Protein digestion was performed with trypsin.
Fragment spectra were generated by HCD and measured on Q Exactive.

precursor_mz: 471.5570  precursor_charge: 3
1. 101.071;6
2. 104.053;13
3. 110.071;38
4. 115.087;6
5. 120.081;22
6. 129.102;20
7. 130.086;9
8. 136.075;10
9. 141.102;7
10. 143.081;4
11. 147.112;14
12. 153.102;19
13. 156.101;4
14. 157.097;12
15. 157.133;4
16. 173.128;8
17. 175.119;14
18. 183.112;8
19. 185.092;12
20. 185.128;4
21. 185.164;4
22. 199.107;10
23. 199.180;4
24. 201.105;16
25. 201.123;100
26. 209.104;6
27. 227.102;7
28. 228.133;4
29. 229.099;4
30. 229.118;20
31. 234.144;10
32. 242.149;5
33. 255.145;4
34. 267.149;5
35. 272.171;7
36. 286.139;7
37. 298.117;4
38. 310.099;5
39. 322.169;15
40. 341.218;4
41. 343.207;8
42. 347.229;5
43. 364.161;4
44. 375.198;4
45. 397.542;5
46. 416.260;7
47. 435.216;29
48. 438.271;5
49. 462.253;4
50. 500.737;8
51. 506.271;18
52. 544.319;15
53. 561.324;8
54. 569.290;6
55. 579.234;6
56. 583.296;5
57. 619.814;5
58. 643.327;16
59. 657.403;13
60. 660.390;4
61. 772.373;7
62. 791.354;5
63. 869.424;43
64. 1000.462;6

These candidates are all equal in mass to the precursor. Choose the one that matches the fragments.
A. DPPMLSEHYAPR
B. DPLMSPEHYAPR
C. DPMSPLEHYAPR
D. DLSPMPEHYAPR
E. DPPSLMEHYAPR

Candidate D.

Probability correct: 99%
Assigned peaks:
mz,ion
175.119,y1 +R
272.171,y2 +P
343.207,y3 +A
506.271,y4 +Y
643.327,y5 +H
322.169,y5²⁺
772.373,y6 +E
869.424,y7 +P
435.216,y7²⁺
1000.462,y8 +M
500.737,y8²⁺
229.118,b2 +DL
255.145,y2-NH3
201.123,a2
157.097,int. SP-CO
185.092,int. SP
199.107,int. PE-CO
201.105,int. PM-CO
227.102,int. PE
229.099,int. PM
364.161,int. PEH
104.053,imm. M
110.071,imm. H
136.075,imm. Y